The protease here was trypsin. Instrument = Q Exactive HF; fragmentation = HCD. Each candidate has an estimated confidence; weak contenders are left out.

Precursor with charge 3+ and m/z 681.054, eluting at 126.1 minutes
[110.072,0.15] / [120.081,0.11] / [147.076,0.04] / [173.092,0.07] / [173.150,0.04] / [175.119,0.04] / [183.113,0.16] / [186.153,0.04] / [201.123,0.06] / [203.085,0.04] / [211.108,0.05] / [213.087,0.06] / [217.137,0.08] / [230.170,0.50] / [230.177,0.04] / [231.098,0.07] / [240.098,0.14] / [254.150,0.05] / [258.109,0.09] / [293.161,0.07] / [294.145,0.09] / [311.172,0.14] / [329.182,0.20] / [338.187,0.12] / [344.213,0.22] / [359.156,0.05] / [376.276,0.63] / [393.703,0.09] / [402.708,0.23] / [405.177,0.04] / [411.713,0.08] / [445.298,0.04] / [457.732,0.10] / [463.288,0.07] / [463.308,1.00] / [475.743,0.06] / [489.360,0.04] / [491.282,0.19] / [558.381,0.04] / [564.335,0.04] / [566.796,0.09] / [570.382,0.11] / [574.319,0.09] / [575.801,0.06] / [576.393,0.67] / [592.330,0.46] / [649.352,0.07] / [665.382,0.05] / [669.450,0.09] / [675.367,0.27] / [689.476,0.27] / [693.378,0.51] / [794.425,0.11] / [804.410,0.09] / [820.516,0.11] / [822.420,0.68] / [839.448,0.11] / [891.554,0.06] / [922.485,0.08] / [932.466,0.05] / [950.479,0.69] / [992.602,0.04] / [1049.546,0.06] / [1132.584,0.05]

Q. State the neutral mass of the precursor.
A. Mass (neutral) 2040.140 Da, computed as (m/z − 1.00728) × 3.

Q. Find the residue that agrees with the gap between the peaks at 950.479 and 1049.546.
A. Subtraction gives 99.067, which matches the residue mass of valine (V) (99.068).

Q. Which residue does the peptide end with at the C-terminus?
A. Lysine, i.e. K.

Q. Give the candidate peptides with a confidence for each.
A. (tmt)-NFTTEQVTAMLLSK(tmt)
P(correct): 99%

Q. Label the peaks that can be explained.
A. 120.081 immonium F, 173.092 internal-TA, 183.113 internal-VT-H2O, 201.123 internal-VT, 203.085 internal-AM, 213.087 internal-TE-H2O, 230.170 intact tag, 231.098 internal-TE, 240.098 internal-EQ-H2O, 258.109 internal-EQ, 311.172 internal-QVT-H2O, 329.182 internal-QVT, 344.213 b_1, 359.156 internal-TEQ, 376.276 y_1, 445.298 y_2-H2O, 463.288 a_2, 463.308 y_2, 491.282 b_2, 558.381 y_3-H2O, 564.335 a_3, 574.319 b_3-H2O, 576.393 y_3, 592.330 b_3, 665.382 a_4, 689.476 y_4, 693.378 b_4, 794.425 a_5, 804.410 b_5-H2O, 820.516 y_5, 822.420 b_5, 891.554 y_6, 922.485 a_6, 932.466 b_6-H2O, 950.479 b_6, 992.602 y_7, 1049.546 b_7, 1132.584 b_8-H2O

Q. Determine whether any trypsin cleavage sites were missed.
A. Missed sites: 0.